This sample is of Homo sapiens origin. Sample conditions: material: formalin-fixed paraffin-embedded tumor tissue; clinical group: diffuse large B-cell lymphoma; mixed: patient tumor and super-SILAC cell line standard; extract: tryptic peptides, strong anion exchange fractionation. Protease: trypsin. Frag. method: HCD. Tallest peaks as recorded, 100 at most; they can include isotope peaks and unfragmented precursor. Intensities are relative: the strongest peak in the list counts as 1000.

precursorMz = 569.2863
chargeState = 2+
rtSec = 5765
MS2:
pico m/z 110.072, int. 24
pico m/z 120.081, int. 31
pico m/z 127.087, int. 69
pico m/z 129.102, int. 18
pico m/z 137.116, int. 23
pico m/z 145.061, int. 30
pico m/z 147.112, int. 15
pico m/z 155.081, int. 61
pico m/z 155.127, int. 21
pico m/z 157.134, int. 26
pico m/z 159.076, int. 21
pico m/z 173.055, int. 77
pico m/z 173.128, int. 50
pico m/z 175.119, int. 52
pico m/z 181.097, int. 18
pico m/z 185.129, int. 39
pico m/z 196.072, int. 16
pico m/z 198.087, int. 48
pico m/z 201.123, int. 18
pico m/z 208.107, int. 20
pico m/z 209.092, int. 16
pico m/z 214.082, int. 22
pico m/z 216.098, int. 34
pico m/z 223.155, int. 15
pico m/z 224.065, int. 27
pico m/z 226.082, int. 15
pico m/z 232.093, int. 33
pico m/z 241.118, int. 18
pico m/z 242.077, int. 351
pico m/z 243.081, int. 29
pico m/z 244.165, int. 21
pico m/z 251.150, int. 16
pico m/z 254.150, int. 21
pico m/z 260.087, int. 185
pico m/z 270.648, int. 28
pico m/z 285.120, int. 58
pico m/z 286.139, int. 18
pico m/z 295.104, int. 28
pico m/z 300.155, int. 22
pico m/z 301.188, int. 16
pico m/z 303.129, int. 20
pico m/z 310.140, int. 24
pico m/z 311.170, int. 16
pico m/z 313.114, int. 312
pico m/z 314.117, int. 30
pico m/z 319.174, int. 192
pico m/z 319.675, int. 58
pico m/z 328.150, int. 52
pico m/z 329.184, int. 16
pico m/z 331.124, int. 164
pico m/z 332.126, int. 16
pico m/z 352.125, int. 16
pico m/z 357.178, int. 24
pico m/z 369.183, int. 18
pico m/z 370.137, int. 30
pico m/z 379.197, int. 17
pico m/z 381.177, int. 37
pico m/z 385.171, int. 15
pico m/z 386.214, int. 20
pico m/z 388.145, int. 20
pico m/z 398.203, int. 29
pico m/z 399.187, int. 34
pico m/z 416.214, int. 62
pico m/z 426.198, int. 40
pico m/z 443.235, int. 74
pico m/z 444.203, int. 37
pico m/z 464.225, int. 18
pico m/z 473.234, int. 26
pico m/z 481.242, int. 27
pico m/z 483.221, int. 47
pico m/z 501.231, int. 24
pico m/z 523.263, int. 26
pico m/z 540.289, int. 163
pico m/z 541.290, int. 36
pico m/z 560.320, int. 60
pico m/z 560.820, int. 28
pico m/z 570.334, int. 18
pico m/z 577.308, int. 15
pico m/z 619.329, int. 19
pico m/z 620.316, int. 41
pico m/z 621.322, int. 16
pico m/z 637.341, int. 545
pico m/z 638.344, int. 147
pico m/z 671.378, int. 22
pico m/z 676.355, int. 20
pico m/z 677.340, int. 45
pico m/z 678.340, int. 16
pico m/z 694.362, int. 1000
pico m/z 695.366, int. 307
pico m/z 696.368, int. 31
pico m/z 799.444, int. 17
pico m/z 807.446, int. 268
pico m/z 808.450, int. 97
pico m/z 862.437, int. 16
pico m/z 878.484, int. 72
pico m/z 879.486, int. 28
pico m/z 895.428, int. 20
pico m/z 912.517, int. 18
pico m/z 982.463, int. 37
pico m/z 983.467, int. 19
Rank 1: DGSALGPPGPNR - almost certain, 99%
Modified residues: none; Chemical formula: C47H76N16O17; Mass error: +0.5 ppm; Explained intensity: 80%; Source protein: Fc receptor-like A (FCRLA, Q7L513); Neutral mass: 1136.558 Da
Identified fragments:
ion	m/z
y1	175.119
y3	386.214
y4	443.235
y5	540.289
y6	637.341
y6++	319.174
y7	694.362
y8	807.446
y9	878.484
b2	173.055
b3	260.087
b4	331.124
b5	444.203
b6	501.231
y5-NH3	523.263
y6-NH3	620.316
y7-NH3	677.340
b3-H2O	242.077
b4-H2O	313.114
b5-H2O	426.198
b6-H2O	483.221
a2	145.061
a3	232.093
a4	303.129
a5	416.214
a6	473.234
GP-CO internal	127.087
GP internal	155.081
AL-CO internal	157.134
SA internal	159.076
AL internal	185.129
GSA-H2O internal	198.087
GSA internal	216.098
GSAL internal	329.184
b3-H2O isotope	243.081
b4-H2O isotope	314.117
y6++ isotope	319.675
b4 isotope	332.126
y5 isotope	541.290
y6-NH3 isotope	621.322
y6 isotope	638.344
y7-NH3 isotope	678.340
y7 isotope	695.366
y7 2nd isotope	696.368
y8 isotope	808.450
y9 isotope	879.486